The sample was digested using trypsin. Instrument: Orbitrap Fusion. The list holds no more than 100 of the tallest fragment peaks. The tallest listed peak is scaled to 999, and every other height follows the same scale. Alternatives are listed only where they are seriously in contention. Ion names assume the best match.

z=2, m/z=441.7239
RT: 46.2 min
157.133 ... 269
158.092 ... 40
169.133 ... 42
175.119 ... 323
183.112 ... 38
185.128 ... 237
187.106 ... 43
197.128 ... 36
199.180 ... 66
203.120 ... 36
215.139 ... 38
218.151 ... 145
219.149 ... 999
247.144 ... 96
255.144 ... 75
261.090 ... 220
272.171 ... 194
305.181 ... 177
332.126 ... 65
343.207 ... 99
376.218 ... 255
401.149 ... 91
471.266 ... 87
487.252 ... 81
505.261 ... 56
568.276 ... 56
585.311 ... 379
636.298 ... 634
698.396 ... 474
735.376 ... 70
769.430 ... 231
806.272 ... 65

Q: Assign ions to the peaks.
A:
a2: 219.15
y6: 636.30
y4: 376.22
internal-ME: 261.09
y3: 305.18
y2: 218.15
b2: 247.14
y5-H2O: 487.25
y7: 735.38
internal-MEA: 332.13
y5: 505.26

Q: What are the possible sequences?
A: FVMEASAK (99%)

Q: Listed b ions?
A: b2.

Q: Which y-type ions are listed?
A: y2, y3, y4, y5, y6 and y7.

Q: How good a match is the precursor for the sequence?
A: m/z calculated: 441.7231. Resulting error: +1.8 ppm.